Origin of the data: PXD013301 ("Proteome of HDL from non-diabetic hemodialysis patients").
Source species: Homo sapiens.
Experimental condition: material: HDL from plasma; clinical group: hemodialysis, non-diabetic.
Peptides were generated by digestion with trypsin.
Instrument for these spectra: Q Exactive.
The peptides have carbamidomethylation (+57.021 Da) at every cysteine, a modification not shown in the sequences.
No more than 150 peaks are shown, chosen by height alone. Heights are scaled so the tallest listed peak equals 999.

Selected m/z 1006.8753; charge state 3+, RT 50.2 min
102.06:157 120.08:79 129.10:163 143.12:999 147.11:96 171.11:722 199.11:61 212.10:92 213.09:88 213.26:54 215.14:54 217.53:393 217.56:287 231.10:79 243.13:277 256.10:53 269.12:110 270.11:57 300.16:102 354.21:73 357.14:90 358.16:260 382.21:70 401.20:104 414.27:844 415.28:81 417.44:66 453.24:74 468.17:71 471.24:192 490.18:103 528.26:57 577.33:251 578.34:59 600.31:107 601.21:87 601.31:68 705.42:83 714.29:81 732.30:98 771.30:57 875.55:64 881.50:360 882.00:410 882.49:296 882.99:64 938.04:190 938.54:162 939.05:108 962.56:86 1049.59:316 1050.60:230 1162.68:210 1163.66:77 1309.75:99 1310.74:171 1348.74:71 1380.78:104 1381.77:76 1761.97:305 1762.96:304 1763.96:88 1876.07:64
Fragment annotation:
E immonium: 102.06
F immonium: 120.08
y1-H2O: 129.10
a2: 143.12
y1: 147.11
b2: 171.11
int(PN): 212.10
int(ET-H2O): 213.09
int(IE-CO): 215.14
int(ET): 231.10
int(IE): 243.13
int(PNG): 269.12
b3: 300.16
int(EDL): 358.16
int(LPNG): 382.21
b4: 401.20
y4: 414.27
y4 M+1: 415.28
int(PNGLA): 453.24
int(DLEI): 471.24
y5: 577.33
y5 M+1: 578.34
int(PNGLAF): 600.31
int(PNGLAF) M+1: 601.31
y6: 705.42
b8-H2O: 771.30
y8: 875.55
y17++: 881.50
y17++ M+1: 882.00
y18++: 938.04
y18++ M+1: 938.54
y18++ M+2: 939.05
y9: 962.56
y10: 1049.59
y10 M+1: 1050.60
y11: 1162.68
y12: 1309.75
y13: 1380.78
y13 M+1: 1381.77
y17: 1761.97
y17 M+1: 1762.96
y17 M+2: 1763.96
Candidates, best first:
1. GIETGSEDLEILPNGLAFISSGLKYPGIK	0.99
Mods: none
Monoisotopic mass: 3017.5961 Da
Mass error: +2.6 ppm
Intensity explained: 78%
Bonds covered: 15 of 28
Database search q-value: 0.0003
Protein's organism: Homo sapiens
Neutral mass: 3017.604 Da
Residues the ladder does not order: G1-I2, G5-I11, P13-L16, G22-L23, P26-I28